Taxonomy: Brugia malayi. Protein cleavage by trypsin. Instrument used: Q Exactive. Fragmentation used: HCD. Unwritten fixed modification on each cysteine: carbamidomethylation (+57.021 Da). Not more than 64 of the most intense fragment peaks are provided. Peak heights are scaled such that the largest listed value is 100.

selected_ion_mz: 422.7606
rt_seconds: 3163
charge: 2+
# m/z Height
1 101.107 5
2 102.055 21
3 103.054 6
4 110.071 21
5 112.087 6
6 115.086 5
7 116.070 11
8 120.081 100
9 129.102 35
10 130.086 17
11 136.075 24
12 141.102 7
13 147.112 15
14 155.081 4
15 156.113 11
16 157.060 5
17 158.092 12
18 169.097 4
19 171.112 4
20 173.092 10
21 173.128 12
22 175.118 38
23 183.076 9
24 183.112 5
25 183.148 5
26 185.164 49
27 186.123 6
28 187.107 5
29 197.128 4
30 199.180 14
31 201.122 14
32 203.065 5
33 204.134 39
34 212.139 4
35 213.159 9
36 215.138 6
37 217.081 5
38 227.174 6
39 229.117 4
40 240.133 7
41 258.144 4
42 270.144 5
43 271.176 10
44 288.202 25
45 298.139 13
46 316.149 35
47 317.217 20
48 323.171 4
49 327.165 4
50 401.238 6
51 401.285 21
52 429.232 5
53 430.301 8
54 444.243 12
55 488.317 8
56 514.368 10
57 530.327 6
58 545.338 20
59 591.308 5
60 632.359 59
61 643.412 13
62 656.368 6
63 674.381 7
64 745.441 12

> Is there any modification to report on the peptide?
None.

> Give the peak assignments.
y1 = 147.112, y2 = 204.134, y3 = 317.217, y4 = 430.301, y6 = 632.359, y7 = 745.441, b2 = 213.159, y1-H2O = 129.102, y1-NH3 = 130.086, y2-H2O = 186.123, y2-NH3 = 187.107, a2 = 185.164, LSD-H2O internal = 298.139, LSD internal = 316.149, LSDI internal = 429.232, immonium K = 101.107

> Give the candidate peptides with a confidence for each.
VLSDIIGK (99%)

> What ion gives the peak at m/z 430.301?
The ion observed at m/z 430.301 is y4. It represents the last 4 residues (IIGK), charge 1+.